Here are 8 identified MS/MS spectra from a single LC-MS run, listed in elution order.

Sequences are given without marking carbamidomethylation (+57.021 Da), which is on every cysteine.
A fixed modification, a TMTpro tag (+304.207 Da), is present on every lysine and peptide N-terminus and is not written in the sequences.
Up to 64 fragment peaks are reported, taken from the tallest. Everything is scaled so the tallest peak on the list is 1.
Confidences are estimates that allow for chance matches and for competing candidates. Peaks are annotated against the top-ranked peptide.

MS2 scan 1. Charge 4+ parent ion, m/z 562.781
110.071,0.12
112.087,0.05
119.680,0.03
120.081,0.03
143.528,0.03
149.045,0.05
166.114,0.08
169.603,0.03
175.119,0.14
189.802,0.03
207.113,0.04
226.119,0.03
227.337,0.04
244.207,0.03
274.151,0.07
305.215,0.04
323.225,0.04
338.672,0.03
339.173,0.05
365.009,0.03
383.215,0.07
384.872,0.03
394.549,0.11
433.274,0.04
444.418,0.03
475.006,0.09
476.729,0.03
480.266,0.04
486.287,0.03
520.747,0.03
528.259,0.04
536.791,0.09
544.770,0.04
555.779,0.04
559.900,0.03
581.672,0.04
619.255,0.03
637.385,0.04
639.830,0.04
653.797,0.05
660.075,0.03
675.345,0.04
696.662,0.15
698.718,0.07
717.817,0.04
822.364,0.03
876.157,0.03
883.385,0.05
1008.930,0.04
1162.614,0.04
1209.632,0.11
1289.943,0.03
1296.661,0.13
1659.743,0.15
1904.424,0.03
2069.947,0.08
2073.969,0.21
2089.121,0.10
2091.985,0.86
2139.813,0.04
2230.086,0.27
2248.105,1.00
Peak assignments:
175.119  y1 +R
166.114  y2^2 +R
274.151  y4^2 +SE
338.672  y5^2 +E
226.119  y5^3
476.729  y7^2 +FE
717.817  y11^2
1659.743  y13 +PQ
433.274  b1 +Q
536.791  b6^2
1209.632  b7 +H
1296.661  b8 +S
639.830  b8-H2O^2
2248.105  parent
110.071  imm(H)
112.087  imm(R-NH3)
120.081  imm(F)
305.215  cleaved tag
Possible identities: {"QRPQEEHSFEESERR": 0.99}
Elemental formula: C87[13C]7H147N29[15N]2O33; Calculated monoisotopic mass: 2247.0953 Da; Species: Rattus norvegicus; Neutral mass: 2247.095 Da; Stretches of unproven order: P3-Q4, F9-E10, S12-E13

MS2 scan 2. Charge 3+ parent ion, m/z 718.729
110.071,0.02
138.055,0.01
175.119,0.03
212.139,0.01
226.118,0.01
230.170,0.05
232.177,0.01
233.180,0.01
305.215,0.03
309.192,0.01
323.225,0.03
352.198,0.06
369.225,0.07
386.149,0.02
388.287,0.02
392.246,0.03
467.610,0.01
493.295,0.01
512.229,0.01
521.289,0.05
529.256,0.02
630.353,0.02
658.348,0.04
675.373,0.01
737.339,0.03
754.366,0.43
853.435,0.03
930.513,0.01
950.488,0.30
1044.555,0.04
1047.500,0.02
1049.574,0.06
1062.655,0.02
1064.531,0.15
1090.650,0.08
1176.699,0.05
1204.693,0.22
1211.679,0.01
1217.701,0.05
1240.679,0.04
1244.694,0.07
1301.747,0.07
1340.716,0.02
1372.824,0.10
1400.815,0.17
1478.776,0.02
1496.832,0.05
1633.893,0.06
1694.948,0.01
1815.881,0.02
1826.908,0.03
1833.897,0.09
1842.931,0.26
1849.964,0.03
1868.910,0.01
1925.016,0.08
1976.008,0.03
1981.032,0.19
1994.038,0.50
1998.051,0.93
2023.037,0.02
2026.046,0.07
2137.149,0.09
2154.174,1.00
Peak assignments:
175.119  y1 +R
369.225  y3 +PP
529.256  y4 +C
754.366  y6 +PQ
853.435  y7 +V
950.488  y8 +P
1064.531  y9 +N
1496.832  y10 +K
1633.893  y11 +H
392.246  b1 +S
521.289  b2 +E
658.348  b3 +H
1090.650  b4 +K
1204.693  b5 +N
1301.747  b6 +P
1400.815  b7 +V
352.198  y3-NH3
512.229  y4-NH3
737.339  y6-NH3
1047.500  y9-NH3
493.295  a2
630.353  a3
1062.655  a4
1176.699  a5
1372.824  a7
2154.174  parent
386.149  internal-PQC
110.071  imm(H)
305.215  cleaved tag
Possible identities: {"SEHKNPVPQCPPR": 0.99}
Elemental formula: C81[13C]14H154N24[15N]4O26S; Calculated monoisotopic mass: 2153.1661 Da; Species: Rattus norvegicus; Neutral mass: 2153.165 Da; Stretches of unproven order: P8-Q9

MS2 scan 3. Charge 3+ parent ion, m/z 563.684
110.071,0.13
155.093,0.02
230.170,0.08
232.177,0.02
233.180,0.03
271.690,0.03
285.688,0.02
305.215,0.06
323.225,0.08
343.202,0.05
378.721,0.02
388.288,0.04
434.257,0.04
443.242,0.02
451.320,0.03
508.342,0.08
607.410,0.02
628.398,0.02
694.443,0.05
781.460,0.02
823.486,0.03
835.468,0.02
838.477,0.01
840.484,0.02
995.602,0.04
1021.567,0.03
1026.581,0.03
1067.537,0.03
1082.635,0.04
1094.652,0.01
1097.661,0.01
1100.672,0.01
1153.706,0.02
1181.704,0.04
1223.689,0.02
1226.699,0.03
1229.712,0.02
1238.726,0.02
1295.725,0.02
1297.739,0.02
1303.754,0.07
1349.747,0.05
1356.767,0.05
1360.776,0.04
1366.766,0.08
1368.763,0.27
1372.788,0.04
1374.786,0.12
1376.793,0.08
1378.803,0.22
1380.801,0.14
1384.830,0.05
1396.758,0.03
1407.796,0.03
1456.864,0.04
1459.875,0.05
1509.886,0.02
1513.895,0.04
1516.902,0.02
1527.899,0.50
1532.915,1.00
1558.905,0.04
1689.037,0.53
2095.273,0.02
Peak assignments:
451.320  y1 +K
508.342  y2 +G
607.410  y3 +V
694.443  y4 +S
823.486  y5 +E
628.398  y6^2 +K
434.257  b1 +E
995.602  b3 +KE
1082.635  b4 +S
1181.704  b5 +V
1238.726  b6 +G
1153.706  a5
1689.037  parent
305.215  cleaved tag
Possible identities: {"EKESVGK": 0.90}
Elemental formula: C56[13C]21H132N12[15N]6O22; Calculated monoisotopic mass: 1688.0290 Da; Species: Rattus norvegicus; Neutral mass: 1688.030 Da; Stretches of unproven order: none

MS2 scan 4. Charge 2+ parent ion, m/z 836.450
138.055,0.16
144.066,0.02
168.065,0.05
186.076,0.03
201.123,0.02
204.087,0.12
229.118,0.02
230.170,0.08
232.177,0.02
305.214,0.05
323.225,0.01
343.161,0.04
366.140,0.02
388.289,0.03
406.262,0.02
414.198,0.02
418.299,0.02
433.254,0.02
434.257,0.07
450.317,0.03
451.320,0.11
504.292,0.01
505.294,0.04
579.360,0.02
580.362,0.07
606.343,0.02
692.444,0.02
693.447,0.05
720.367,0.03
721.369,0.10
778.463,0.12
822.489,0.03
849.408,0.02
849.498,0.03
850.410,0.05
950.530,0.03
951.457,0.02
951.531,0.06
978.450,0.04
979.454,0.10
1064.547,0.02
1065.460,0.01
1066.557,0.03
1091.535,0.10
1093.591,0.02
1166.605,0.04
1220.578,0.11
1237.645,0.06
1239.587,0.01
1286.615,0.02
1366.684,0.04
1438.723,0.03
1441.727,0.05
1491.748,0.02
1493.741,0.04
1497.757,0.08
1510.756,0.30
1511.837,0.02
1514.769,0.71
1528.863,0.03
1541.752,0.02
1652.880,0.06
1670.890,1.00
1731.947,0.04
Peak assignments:
451.320  y1 +K
580.362  y2 +E
693.447  y3 +L
822.489  y4 +E
951.531  y5 +E
1066.557  y6 +D
434.257  b1 +E
505.294  b2 +A
606.343  b3 +T
721.369  b4 +D
850.410  b5 +E
979.454  b6 +E
406.262  a1
951.457  a6
305.214  cleaved tag
Possible identities: {"EATDEELEK": 0.99}
Elemental formula: C59[13C]14H120N12[15N]4O27; Calculated monoisotopic mass: 1670.8860 Da; Species: Rattus norvegicus; Neutral mass: 1670.885 Da; Stretches of unproven order: none

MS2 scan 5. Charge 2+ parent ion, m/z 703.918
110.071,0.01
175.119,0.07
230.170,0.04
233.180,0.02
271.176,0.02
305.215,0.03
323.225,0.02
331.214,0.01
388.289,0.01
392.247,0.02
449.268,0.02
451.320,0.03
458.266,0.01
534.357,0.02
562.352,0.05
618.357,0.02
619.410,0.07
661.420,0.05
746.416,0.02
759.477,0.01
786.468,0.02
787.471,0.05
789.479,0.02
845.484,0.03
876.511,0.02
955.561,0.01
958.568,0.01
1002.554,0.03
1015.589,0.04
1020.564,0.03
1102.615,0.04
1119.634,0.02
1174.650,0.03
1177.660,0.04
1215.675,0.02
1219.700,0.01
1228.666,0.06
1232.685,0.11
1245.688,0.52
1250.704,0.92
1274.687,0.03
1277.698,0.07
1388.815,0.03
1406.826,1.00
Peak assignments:
175.119  y1 +R
618.357  y6
746.416  y7 +Q
845.484  y8 +V
958.568  y9 +I
1015.589  y10 +G
392.247  b1 +S
449.268  b2 +G
562.352  b3 +I
661.420  b4 +V
789.479  b5 +Q
876.511  b6 +S
1020.564  b8 +GS
1119.634  b9 +V
271.176  y2-NH3
1002.554  b8-H2O
1102.615  b9-NH3
534.357  a3
1406.826  parent
305.215  cleaved tag
Possible identities: {"SGIVQSGSVIR": 0.90}
Elemental formula: C54[13C]7H108N16[15N]2O19; Calculated monoisotopic mass: 1405.8214 Da; Neutral mass: 1405.821 Da; Stretches of unproven order: G7-S8

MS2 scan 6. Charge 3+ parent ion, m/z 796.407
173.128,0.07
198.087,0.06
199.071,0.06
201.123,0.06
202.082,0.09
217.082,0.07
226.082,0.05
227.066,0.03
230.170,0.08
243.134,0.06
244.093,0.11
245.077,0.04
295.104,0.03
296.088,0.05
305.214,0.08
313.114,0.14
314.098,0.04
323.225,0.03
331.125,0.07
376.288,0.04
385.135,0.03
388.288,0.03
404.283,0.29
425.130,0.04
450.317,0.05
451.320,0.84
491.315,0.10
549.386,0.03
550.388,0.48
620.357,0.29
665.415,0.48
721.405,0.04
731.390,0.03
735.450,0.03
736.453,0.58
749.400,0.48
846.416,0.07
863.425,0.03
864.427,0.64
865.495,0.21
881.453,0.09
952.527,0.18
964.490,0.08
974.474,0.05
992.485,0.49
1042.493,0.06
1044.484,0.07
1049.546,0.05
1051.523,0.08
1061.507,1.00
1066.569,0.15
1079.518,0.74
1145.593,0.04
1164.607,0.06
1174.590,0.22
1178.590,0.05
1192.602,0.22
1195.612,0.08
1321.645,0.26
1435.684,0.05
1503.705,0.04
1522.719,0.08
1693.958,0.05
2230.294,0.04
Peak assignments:
451.320  y1 +K
550.388  y2 +V
665.415  y3 +D
736.453  y4 +A
865.495  y5 +E
952.527  y6 +S
1066.569  y7 +N
1195.612  y8 +E
404.283  b1 +V
491.315  b2 +S
620.357  b3 +E
749.400  b4 +E
864.427  b5 +D
992.485  b6 +Q
1079.518  b7 +S
1192.602  b8 +L
1321.645  b9 +E
1435.684  b10 +N
1522.719  b11 +S
1049.546  y7-NH3
1178.590  y8-NH3
731.390  b4-H2O
846.416  b5-H2O
974.474  b6-H2O
1061.507  b7-H2O
1174.590  b8-H2O
376.288  a1
721.405  a4
964.490  a6
1051.523  a7
1164.607  a8
173.128  internal-SL-CO
199.071  internal-SE-H2O
201.123  internal-SL
202.082  internal-NS
217.082  internal-SE
227.066  internal-ED-H2O
243.134  internal-LE
244.093  internal-DQ
245.077  internal-ED
313.114  internal-DQS-H2O
331.125  internal-DQS
305.214  cleaved tag
Possible identities: {"VSEEDQSLENSEADVK": 0.99}
Elemental formula: C87[13C]14H165N21[15N]4O40; Calculated monoisotopic mass: 2386.1997 Da; Species: Rattus norvegicus; Neutral mass: 2386.199 Da; Stretches of unproven order: none

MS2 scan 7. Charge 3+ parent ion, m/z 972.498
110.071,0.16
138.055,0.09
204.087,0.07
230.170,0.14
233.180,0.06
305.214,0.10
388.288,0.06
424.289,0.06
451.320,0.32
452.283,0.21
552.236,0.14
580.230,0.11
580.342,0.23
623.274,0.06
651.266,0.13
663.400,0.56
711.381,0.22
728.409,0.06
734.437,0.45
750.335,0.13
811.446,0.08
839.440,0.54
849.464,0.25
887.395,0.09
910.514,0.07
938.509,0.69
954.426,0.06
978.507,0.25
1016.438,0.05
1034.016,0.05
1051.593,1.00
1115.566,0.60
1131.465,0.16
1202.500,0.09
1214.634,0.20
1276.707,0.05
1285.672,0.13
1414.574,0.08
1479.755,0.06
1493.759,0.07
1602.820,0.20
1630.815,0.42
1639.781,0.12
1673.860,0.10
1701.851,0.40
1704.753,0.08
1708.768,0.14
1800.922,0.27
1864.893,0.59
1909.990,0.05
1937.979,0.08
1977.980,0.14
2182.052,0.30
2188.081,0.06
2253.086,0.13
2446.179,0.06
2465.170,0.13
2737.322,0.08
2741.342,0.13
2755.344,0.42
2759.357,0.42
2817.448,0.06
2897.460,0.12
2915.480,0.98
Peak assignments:
451.320  y1 +K
663.400  y3 +PD
734.437  y4 +A
849.464  y5 +D
978.507  y6 +E
1115.566  y7 +H
1214.634  y8 +V
1285.672  y9 +A
1479.755  y11 +GH
1639.781  y12 +C
1864.893  y14 +PQ
1977.980  y15 +L
452.283  b1 +F
580.342  b2 +Q
711.381  b3 +M
839.440  b4 +Q
938.509  b5 +V
1051.593  b6 +L
1276.707  b8 +PQ
1493.759  b10 +CG
1630.815  b11 +H
1701.851  b12 +A
1800.922  b13 +V
1937.979  b14 +H
1034.016  b15^2 +E
2182.052  b16 +D
2253.086  b17 +A
2465.170  b19 +PD
2188.081  y17-NH3
2446.179  y19-H2O
424.289  a1
811.446  a4
910.514  a5
1602.820  a11
1673.860  a12
1909.990  a14
2915.480  parent
580.230  internal-PQCGH
651.266  internal-PQCGHA
110.071  imm(H)
305.214  cleaved tag
Possible identities: {"FQMQVLPQCGHAVHEDAPDK": 0.99}
Elemental formula: C115[13C]14H201N31[15N]4O37S2; Calculated monoisotopic mass: 2914.4715 Da; Species: Rattus norvegicus; Neutral mass: 2914.472 Da; Stretches of unproven order: P7-Q8, P18-D19

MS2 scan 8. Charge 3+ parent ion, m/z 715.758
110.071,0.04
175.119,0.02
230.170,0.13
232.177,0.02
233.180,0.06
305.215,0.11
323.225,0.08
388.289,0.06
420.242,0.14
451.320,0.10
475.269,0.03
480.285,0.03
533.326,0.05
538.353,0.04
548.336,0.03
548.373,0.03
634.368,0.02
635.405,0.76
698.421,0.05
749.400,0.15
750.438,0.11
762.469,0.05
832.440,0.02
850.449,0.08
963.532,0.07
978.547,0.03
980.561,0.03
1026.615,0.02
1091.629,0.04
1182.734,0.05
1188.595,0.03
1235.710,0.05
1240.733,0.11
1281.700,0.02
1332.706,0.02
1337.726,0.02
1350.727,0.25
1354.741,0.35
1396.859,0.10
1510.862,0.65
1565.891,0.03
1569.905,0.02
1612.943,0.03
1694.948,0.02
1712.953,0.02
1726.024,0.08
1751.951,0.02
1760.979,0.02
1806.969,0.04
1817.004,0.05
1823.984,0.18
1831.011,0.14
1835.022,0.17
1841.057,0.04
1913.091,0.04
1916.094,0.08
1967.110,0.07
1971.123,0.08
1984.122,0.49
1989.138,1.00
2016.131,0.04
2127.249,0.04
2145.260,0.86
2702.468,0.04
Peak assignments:
451.320  y1 +K
538.353  y2 +S
635.405  y3 +P
750.438  y4 +D
1182.734  y5 +K
1396.859  y7 +TL
1612.943  y9 +TD
1726.024  y10 +L
420.242  b1 +D
533.326  b2 +L
634.368  b3 +T
749.400  b4 +D
850.449  b5 +T
963.532  b6 +L
698.421  b7^2 +K
1510.862  b8 +D
1694.948  b10 +PS
832.440  b5-H2O
2145.260  parent
762.469  internal-DTLK
305.215  cleaved tag
Possible identities: {"DLTDTLKDPSK": 0.99}
Elemental formula: C76[13C]21H164N16[15N]6O30; Calculated monoisotopic mass: 2144.2510 Da; Species: Rattus norvegicus; Neutral mass: 2144.252 Da; Stretches of unproven order: none

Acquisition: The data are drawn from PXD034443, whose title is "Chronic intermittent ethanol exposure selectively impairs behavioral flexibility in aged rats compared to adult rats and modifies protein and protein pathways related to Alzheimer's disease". Biological source: Rattus norvegicus. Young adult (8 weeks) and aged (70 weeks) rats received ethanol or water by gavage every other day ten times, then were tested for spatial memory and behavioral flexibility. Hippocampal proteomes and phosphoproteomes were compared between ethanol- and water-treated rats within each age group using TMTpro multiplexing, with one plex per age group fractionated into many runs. Recorded for this sample: material: hippocampus; time: young adult (8 weeks old at start); tmt mix: ethanol gavage and water gavage rats; fraction: 4. The protease used was trypsin. The experiment used Q Exactive HF as its mass spectrometer.